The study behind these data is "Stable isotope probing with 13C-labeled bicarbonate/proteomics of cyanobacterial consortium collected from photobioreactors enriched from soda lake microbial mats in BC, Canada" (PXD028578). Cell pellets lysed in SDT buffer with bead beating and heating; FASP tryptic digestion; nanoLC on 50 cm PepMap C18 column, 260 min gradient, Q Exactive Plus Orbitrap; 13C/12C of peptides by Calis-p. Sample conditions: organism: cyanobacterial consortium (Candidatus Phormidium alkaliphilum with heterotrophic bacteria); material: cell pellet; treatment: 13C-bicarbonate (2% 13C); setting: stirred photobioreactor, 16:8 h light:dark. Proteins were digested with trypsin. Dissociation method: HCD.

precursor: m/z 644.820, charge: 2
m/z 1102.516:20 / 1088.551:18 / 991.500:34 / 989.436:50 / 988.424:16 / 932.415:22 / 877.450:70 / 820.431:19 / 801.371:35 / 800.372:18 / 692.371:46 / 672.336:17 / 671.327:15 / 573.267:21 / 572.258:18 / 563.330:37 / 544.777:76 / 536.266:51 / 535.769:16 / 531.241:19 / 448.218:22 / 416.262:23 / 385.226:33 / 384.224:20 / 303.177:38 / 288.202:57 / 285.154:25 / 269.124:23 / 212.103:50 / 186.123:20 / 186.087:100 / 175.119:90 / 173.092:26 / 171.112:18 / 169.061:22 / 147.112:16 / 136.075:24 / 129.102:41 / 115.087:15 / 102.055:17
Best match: EAPNGQEFIQR (0.99)
Fragment assignments:
m/z 1102.516:20 <?> / 1088.551:18 <y9> / 991.500:34 <y8> / 989.436:50 <?> / 988.424:16 <?> / 932.415:22 <?> / 877.450:70 <y7> / 820.431:19 <y6> / 801.371:35 <?> / 800.372:18 <?> / 692.371:46 <y5> / 672.336:17 <?> / 671.327:15 <?> / 573.267:21 <?> / 572.258:18 <?> / 563.330:37 <y4> / 544.777:76 <y9++> / 536.266:51 <y9-NH3++> / 535.769:16 <y9-H2O++> / 531.241:19 <?> / 448.218:22 <?> / 416.262:23 <y3> / 385.226:33 <?> / 384.224:20 <?> / 303.177:38 <y2> / 288.202:57 <?> / 285.154:25 <?> / 269.124:23 <internal-PNG> / 212.103:50 <internal-PN> / 186.123:20 <?> / 186.087:100 <internal-GQ> / 175.119:90 <y1> / 173.092:26 <a2> / 171.112:18 <?> / 169.061:22 <?> / 147.112:16 <?> / 136.075:24 <?> / 129.102:41 <?> / 115.087:15 <?> / 102.055:17 <a1>